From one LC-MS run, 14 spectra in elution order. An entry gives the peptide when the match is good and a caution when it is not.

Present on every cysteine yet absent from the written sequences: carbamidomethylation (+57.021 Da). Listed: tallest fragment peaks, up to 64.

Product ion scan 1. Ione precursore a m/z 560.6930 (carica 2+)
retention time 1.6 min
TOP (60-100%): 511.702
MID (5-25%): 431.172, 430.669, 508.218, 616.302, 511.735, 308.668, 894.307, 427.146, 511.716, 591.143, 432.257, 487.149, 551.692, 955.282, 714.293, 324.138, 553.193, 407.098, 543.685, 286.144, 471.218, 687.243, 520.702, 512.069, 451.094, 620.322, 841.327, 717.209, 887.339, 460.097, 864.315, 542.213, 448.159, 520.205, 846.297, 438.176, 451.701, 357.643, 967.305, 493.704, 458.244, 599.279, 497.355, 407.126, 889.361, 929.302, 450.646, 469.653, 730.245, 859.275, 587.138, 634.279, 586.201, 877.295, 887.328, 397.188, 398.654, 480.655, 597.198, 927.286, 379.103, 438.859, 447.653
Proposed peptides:
1. YY[Phospho]S[Phospho]DREK (0.35)
2. Y[Phospho]YS[Phospho]DREK (0.30)
3. another sequence or form (0.35)
Assignments for the first candidate:
ion	m/z
y5++	357.643
a2	379.103
b2	407.098
y3	432.257
parent-H3PO4++	511.702
parent-H2O++	551.692
b4-H3PO4	591.143
y5-H3PO4	616.302
y5	714.293

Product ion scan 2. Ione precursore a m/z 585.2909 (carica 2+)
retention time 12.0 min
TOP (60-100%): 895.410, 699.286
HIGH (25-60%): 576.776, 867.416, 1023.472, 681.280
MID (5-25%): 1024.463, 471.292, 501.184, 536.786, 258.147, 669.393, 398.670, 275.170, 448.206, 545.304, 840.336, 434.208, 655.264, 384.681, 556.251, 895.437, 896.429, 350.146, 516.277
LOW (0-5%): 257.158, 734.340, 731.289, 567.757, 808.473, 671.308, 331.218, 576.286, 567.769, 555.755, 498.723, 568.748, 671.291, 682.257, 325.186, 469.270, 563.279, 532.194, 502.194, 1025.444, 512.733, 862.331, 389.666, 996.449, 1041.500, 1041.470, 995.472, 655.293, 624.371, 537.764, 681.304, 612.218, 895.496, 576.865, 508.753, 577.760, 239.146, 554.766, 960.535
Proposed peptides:
1. Y[Phospho]TRPTPVQK (0.99)
Monoisotopic mass: 1168.5642 Da
Residues whose order the peaks leave open: Y1-R3, P4-T5
Assignments:
ion	m/z
y2-H2O	257.158
y2-NH3	258.147
y2	275.170
internal-PVQ	325.186
b5++	350.146
b6-H2O++	389.666
b6++	398.670
b7++	448.206
y4	471.292
b3	501.184
parent-H2O++	576.286
parent-NH3++	576.776
y6	669.393
a5	671.291
b5-H2O	681.280
b5-NH3	682.257
b5	699.286
y7-NH3	808.473
a7	867.416
b7	895.410
a8	995.472
b8	1023.472

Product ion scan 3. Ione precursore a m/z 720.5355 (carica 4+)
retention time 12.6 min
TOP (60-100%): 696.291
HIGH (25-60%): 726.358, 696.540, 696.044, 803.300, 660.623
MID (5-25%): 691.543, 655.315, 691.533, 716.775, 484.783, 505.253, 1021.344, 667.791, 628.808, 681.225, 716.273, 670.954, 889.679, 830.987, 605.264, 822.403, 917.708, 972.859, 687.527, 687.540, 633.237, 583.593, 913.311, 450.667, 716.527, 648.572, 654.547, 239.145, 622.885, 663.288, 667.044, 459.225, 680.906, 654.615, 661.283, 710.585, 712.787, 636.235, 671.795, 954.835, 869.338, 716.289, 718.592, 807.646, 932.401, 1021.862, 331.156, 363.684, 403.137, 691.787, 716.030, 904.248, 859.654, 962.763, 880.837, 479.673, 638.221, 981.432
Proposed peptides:
1. KSDGACDS[Phospho]PSS[Phospho]DKENSSQIAQDHQK (0.15)
2. KSDGACDS[Phospho]PS[Phospho]SDKENSSQIAQDHQK (0.15)
3. KSDGACDS[Phospho]PSSDKENS[Phospho]SQIAQDHQK (0.15)
4. KSDGACDS[Phospho]PSSDKENSS[Phospho]QIAQDHQK (0.05)
5. another sequence or form (0.50)
Assignments for the first candidate:
ion	m/z
b3	331.156
y6++	363.684
b5	459.225
b17+++	638.221
y5	655.315
b18+++	680.906
parent-H3PO4++++	696.044
parent-H3PO4++++ isotope	696.291
parent-H3PO4++++ 2nd isotope	696.540
parent-H2O++++	716.030
parent-NH3++++	716.273
parent-NH3++++ isotope	716.527
parent-NH3++++ 2nd isotope	716.775
b19+++	718.592
y6	726.358
b8-H3PO4	803.300
y20+++	807.646
y7-NH3	822.403
b16++	913.311
y16-H2O++	932.401
y17-NH3++	981.432

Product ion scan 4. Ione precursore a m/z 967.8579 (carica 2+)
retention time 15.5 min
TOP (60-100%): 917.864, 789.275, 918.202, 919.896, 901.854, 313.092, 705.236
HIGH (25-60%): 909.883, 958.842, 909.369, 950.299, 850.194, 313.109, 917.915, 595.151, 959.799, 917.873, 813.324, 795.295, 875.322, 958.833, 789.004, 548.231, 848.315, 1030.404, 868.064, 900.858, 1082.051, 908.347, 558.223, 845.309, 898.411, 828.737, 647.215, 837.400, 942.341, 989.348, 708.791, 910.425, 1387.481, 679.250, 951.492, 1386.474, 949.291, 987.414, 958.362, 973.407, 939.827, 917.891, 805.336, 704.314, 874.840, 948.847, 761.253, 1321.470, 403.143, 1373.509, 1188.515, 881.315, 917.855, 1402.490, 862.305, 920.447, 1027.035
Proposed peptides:
1. NACESSSHICPY[Phospho]CNR (0.85)
2. another sequence or form (0.15)
Monoisotopic mass: 1933.6907 Da
Residues whose order the peaks leave open: N1-A2, E4-S5, S6-I9, P11-R15
Assignments:
ion	m/z
y5	789.275
y12++	795.295
y13++	875.322
y6	949.291
parent-H2O++	958.842
y10	1373.509

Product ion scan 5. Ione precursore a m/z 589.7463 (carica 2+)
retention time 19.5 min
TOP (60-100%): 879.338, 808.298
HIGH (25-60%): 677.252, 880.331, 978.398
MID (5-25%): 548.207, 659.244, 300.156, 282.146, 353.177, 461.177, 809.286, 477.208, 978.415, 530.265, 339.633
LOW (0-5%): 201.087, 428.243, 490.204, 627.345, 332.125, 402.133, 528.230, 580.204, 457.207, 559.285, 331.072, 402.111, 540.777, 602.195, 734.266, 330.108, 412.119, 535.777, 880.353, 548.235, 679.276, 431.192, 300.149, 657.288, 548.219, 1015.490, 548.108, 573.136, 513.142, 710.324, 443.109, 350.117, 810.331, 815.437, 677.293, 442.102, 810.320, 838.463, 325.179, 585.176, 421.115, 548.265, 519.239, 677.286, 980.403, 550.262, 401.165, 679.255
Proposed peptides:
1. EAVAMESY[Phospho]AK (0.99)
Monoisotopic mass: 1177.4726 Da
Residues whose order the peaks leave open: E1-A2, Y8-K10
Assignments:
ion	m/z
b2	201.087
b3-H2O	282.146
b3	300.156
internal-SY[Phospho]	331.072
internal-AME	332.125
b4-H2O	353.177
y3	461.177
y4	548.207
y5-H2O	659.244
y5	677.252
y6	808.298
y7	879.338
y8	978.398

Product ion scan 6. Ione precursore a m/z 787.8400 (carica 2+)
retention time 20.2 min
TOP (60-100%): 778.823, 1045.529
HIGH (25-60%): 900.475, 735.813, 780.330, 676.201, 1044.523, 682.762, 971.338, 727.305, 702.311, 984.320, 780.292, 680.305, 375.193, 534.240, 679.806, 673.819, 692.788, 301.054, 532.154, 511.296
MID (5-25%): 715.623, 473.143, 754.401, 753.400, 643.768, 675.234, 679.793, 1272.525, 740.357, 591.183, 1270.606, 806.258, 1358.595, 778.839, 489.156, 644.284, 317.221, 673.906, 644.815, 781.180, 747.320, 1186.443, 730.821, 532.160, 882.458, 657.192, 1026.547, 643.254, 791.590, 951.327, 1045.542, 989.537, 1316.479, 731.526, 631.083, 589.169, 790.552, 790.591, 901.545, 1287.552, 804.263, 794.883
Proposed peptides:
1. DTAY[Phospho]GSFQNGHGIK (0.99)
Monoisotopic mass: 1573.6562 Da
Residues whose order the peaks leave open: D1-T2, G5-S6, Q8-N9, G10-H11, G12-K14
Assignments:
ion	m/z
y3	317.221
internal-TAY[Phospho]G	473.143
y5	511.296
y11++	644.284
b6-H2O	657.192
y12++	679.793
y7	753.400
parent-H2O++	778.823
b7-H2O	804.263
y8	900.475
y10	1044.523
y11	1287.552
y12	1358.595

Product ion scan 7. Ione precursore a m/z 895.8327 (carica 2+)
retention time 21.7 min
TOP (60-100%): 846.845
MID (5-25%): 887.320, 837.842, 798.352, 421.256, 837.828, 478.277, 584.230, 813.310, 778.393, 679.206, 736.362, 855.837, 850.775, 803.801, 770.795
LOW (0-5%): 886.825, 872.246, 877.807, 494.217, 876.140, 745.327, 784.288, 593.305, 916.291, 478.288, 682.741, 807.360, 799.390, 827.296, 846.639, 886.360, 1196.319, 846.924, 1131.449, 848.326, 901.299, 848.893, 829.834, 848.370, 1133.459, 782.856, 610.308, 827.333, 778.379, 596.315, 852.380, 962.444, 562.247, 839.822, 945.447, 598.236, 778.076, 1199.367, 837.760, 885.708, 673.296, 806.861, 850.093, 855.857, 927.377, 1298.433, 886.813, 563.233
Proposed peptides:
1. HSGPNS[Phospho]ADS[Phospho]ANDGFVR (0.65)
2. HS[Phospho]GPNSADS[Phospho]ANDGFVR (0.35)
Assignments for the first candidate:
ion	m/z
y3	421.256
y4	478.277
y5	593.305
y7	778.379
y15++	827.296
parent-H3PO4++	846.845
parent-H2O++	886.825
parent-NH3++	887.320
y8-H2O	927.377
y9-H3PO4	962.444
y10	1131.449
y11	1298.433

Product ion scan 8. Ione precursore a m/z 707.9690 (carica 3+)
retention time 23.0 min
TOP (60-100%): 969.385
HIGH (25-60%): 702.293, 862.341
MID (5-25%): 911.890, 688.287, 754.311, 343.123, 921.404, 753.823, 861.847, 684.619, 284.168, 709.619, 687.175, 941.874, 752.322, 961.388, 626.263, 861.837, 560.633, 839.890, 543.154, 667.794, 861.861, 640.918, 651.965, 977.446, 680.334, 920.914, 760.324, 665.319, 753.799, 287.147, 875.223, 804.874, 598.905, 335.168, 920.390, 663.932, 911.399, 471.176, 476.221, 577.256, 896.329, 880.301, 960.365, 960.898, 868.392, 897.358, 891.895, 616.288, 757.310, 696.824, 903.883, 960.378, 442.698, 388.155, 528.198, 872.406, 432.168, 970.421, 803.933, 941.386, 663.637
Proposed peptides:
1. AIGSASEGAQSS[Phospho]LQEVY[Phospho]HK (0.55)
2. AIGSASEGAQS[Phospho]SLQEVY[Phospho]HK (0.30)
3. another sequence or form (0.15)
Assignments for the first candidate:
ion	m/z
y2	284.168
b7	616.288
y4	626.263
parent-NH3+++	702.293
y12++	753.799
y14++	861.847
b10	872.406
y16-H3PO4++	891.895
y15++	897.358
y17-H3PO4++	920.390
y17-H2O++	960.378
y17++	969.385

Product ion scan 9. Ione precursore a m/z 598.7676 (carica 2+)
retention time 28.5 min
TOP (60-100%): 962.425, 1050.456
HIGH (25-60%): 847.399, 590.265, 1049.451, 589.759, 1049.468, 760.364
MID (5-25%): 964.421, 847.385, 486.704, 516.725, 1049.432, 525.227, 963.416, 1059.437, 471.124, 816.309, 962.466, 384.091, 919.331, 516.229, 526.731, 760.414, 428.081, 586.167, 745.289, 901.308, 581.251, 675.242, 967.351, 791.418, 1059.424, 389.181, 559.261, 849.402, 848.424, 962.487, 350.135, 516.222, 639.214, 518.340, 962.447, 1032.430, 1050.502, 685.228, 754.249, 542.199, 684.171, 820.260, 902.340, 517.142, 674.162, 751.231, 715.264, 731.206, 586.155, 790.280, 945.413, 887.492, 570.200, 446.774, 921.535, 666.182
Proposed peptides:
1. FSDSY[Phospho]ASVIK (0.99)
Monoisotopic mass: 1195.5162 Da
Residues whose order the peaks leave open: Y5-A6, S7-K10
Assignments:
ion	m/z
b3	350.135
y9-H2O++	516.229
y9-NH3++	516.725
y9++	525.227
parent-H2O++	589.759
parent-H2O++ isotope	590.265
b6	751.231
y6	760.364
b7-H2O	820.260
y7	847.399
b8-H2O	919.331
y8-NH3	945.413
y8	962.425
y9-NH3	1032.430
y9	1049.451

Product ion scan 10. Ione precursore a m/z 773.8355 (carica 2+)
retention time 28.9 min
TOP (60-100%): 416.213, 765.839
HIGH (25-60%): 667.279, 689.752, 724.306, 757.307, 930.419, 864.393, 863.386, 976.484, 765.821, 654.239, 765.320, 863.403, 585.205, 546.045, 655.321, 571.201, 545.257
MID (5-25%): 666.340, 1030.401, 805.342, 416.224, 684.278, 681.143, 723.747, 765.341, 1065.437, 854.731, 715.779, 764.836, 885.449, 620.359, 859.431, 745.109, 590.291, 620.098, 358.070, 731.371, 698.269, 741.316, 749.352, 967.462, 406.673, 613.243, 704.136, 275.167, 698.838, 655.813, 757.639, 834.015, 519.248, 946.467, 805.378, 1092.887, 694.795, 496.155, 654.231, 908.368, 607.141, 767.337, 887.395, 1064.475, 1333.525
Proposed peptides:
1. VNNY[Phospho]IEDCIAQK (0.90)
Monoisotopic mass: 1545.6535 Da
Residues whose order the peaks leave open: N3-Y4, E6-A10, Q11-K12
Assignments:
ion	m/z
y2	275.167
b4	571.201
internal-NNY[Phospho]I	585.205
y10++	667.279
b5	684.278
y11-NH3++	715.779
y11++	724.306
parent-H2O++	764.836
parent-NH3++	765.320
parent-H2O++ isotope	765.341
parent-NH3++ isotope	765.821
y7	863.386
y7 isotope	864.393
y8	976.484
y10	1333.525

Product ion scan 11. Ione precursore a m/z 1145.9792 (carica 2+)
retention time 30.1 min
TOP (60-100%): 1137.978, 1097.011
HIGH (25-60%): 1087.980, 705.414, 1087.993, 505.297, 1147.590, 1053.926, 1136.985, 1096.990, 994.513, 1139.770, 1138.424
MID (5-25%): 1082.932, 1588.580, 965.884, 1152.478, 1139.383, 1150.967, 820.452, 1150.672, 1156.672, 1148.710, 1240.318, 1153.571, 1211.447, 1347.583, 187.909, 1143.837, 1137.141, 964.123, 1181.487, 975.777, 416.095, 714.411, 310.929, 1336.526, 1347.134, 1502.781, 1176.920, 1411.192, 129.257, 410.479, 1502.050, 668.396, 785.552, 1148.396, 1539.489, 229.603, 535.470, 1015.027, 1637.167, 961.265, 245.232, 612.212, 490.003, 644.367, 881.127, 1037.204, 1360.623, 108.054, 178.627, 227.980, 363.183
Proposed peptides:
1. KGSSS[Phospho]S[Phospho]VCSVASSSDISLGSTK (0.10)
2. KGSS[Phospho]SS[Phospho]VCSVASSSDISLGSTK (0.10)
3. KGS[Phospho]SSS[Phospho]VCSVASSSDISLGSTK (0.05)
4. KGSS[Phospho]S[Phospho]SVCSVASSSDISLGSTK (0.05)
5. another sequence or form (0.70)
Assignments for the first candidate:
ion	m/z
y5	505.297
y7	705.414
y10	994.513
parent-H3PO4++	1096.990
parent-H2O++	1136.985
b10	1139.383

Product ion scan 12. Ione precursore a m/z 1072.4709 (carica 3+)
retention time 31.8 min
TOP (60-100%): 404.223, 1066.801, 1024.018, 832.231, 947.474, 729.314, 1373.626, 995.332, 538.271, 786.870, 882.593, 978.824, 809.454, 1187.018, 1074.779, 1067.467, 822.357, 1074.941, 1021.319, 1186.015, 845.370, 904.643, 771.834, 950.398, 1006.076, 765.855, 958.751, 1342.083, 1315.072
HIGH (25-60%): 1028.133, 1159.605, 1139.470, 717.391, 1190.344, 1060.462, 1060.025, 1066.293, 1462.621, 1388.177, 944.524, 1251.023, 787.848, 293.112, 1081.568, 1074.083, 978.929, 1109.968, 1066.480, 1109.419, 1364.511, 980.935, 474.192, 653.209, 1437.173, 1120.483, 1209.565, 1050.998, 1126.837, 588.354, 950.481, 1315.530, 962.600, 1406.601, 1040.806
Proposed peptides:
1. EIEESKEPGVEDTEWS[Phospho]NTQTEEAIQTR (0.45)
2. EIEES[Phospho]KEPGVEDTEWSNTQTEEAIQTR (0.30)
3. EIEESKEPGVEDTEWSNT[Phospho]QTEEAIQTR (0.10)
4. another sequence or form (0.15)
Assignments for the first candidate:
ion	m/z
y3	404.223
y9++	538.271
y5	588.354
y6	717.391
y12++	729.314
y13++	822.357
y8	947.474
parent-H2O+++	1066.480
parent-NH3+++	1066.801
y20++	1186.015
b11-H2O	1209.565
y24-H3PO4++	1373.626
b24++	1406.601

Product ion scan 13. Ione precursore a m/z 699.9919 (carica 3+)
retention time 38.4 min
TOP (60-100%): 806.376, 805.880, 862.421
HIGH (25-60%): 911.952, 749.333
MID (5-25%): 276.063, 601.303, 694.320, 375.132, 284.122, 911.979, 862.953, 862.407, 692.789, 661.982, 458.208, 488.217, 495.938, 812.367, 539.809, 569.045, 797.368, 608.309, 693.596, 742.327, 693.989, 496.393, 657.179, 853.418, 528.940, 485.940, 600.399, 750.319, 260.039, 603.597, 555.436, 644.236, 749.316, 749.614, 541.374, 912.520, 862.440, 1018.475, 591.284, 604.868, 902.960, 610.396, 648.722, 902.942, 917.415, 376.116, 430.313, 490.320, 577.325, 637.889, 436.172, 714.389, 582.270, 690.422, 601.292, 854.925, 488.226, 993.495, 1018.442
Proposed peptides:
1. DCVLIINHDTGEY[Phospho]VLEK (0.90)
Monoisotopic mass: 2096.9490 Da
Residues whose order the peaks leave open: D1-C2, N7-D9, G11-K17
Assignments:
ion	m/z
b2	276.063
b3	375.132
b4	488.217
b10-H2O++	582.270
b10++	591.284
b5	601.303
y11++	692.789
parent-H2O+++	693.989
parent-NH3+++	694.320
b6	714.389
y12++	749.333
y13-NH3++	797.368
y13++	805.880
y13++ isotope	806.376
y14-H2O++	853.418
y14++	862.421
y15-H2O++	902.942
y15++	911.952
y7	917.415
y8	1018.442

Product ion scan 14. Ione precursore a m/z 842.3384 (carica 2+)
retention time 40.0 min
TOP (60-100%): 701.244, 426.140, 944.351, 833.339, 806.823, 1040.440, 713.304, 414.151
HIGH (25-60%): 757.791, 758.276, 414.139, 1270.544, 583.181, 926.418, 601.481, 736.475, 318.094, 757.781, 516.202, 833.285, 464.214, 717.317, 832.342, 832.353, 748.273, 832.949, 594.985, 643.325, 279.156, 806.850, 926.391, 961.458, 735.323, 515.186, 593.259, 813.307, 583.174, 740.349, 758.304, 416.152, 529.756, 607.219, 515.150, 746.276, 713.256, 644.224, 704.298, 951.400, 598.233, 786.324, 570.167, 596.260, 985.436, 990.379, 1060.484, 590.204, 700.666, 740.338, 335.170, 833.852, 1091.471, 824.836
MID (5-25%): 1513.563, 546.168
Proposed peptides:
1. AVY[Phospho]TEGGWFEEGMK (0.99)
Monoisotopic mass: 1682.6688 Da
Residues whose order the peaks leave open: G12-K14
Assignments:
ion	m/z
y3	335.170
b3	414.139
y4	464.214
b4	515.186
y5	593.259
b5	644.224
b6	701.244
y6	740.338
y12-H2O++	748.273
b7	758.276
y13++	806.823
parent-H2O++	833.339
y7	926.418
b8	944.351
y9	1040.440
y11	1270.544
y12	1513.563

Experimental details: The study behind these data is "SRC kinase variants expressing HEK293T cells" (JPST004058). The sample was taken from Homo sapiens. Experimental condition: strain: HEK293T; material: cell lysate; extract: TiO2 phosphopeptide enrichment. Cleaved with trypsin.